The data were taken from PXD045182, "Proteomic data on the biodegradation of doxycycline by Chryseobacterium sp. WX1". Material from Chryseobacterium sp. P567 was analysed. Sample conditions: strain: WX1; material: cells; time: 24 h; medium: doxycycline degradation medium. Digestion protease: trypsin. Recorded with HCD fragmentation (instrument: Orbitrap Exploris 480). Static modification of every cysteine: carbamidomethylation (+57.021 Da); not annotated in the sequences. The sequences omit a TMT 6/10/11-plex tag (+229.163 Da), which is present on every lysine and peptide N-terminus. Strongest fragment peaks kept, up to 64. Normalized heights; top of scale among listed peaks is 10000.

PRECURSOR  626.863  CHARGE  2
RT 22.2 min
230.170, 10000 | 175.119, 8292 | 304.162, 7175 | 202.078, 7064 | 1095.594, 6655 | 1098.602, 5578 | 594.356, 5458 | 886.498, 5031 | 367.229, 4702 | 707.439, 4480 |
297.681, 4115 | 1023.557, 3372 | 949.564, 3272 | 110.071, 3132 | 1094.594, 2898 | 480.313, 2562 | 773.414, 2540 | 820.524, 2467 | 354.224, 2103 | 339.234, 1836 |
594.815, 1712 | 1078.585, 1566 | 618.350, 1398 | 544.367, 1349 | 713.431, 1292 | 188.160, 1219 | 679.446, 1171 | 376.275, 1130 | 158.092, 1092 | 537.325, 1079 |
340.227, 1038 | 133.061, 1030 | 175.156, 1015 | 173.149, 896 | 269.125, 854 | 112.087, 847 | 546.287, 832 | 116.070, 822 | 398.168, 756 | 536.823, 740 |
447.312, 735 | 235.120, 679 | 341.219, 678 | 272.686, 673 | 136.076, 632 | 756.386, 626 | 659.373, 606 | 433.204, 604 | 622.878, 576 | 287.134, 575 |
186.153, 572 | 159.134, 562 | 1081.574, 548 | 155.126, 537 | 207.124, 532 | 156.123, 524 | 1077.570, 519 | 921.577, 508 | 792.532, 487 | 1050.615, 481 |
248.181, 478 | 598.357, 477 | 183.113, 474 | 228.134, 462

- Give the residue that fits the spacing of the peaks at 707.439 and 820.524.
  Difference 113.085, in line with leucine or isoleucine (L/I) (residue mass 113.084).

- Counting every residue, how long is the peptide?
  8 residues.

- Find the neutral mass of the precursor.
  Mass (neutral) 1251.711 Da, computed as (m/z − 1.00728) × 2.

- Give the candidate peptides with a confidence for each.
  1. HLNIIEER: 99%

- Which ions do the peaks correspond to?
  immonium H (110.071) | immonium R-NH3 (112.087) | y1-NH3 (158.092) | y1 (175.119) | LN internal (228.134) | tag ion (230.170) | y2-NH3 (287.134) | y2 (304.162) | a1 (339.234) | LNI internal (341.219) | b4^2+ (354.224) | b1 (367.229) | y3 (433.204) | b2 (480.313) | y4 (546.287) | b3 (594.356) | parent-NH3^2+ (618.350) | y5 (659.373) | a4 (679.446) | b4 (707.439) | y6-NH3 (756.386) | y6 (773.414) | a5 (792.532) | b5 (820.524) | y7 (886.498) | a6 (921.577) | b6 (949.564)

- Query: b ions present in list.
  b1, b2, b3, b4, b5 and b6.

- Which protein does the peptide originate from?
  DinB family protein (EG352_09815, A0AAD0YVK3, Chryseobacterium indologenes), residues 155 to 162 (shared; other genes: 4).

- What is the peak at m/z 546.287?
  At m/z 546.287 the ion is y4, which denotes the last 4 residues (IEER), charge 1+.

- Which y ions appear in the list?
  y1, y2, y3, y4, y5, y6 and y7.